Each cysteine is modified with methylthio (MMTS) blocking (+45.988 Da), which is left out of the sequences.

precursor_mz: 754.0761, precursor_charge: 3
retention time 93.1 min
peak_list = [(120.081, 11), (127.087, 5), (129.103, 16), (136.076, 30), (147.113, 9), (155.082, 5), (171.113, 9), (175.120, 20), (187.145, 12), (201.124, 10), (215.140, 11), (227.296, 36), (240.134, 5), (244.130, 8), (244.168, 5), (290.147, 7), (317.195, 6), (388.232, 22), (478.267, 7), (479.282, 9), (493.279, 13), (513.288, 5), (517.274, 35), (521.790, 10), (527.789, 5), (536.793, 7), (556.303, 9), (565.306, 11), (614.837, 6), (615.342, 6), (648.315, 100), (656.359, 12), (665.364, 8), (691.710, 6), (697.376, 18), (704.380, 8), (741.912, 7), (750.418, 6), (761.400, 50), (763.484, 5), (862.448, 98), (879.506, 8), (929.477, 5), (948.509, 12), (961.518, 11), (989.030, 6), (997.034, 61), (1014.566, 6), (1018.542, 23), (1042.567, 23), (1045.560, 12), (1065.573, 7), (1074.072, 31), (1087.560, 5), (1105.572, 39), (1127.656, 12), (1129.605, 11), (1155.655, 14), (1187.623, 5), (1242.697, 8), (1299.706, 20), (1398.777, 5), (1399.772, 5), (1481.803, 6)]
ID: IGPPSARLSYLSGVTIMEAAAR
Confidence: secure
Competing matches: none
Mods: none
Elemental formula: C99H166N28O30S
Theoretical neutral mass: 2259.2045 Da
Error: +0.9 ppm
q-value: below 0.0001
Residues the ladder does not order: S5-S9
Marked peaks: GP-CO internal = 127.087 | Y immonium = 136.076 | GP internal = 155.082 | b(2) = 171.113 | y(1) = 175.120 | TI-CO internal = 187.145 | LS internal = 201.124 | TI internal = 215.140 | SGV internal = 244.130 | y(3) = 317.195 | y(4) = 388.232 | y(5) = 517.274 | b(10)^2 = 521.790 | y(6) = 648.315 | y(20)^3 = 697.376 | b(15)^2 = 750.418 | y(7) = 761.400 | y(8) = 862.448 | b(9) = 879.506 | y(18)^2 = 948.509 | y(9) = 961.518 | y(19)^2 = 997.034 | y(10) = 1018.542 | b(10) = 1042.567 | y(20)^2 = 1045.560 | y(21)^2 = 1074.072 | y(11)-H2O = 1087.560 | y(11) = 1105.572 | a(11) = 1127.656 | b(11) = 1155.655 | b(12) = 1242.697 | b(13) = 1299.706 | b(14) = 1398.777 | b(14) 13C = 1399.772 | b(15)-H2O = 1481.803

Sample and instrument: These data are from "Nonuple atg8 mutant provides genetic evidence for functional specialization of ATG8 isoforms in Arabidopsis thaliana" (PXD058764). Species of origin: Arabidopsis thaliana. Recorded for this sample: strain: Col-0; material: seedlings, 7-day-old; extract: streptavidin pull-down of biotinylated proteins, on-bead trypsin digest. For digestion, trypsin was used. The spectra come from Orbitrap Exploris 480, and fragmentation was by HCD.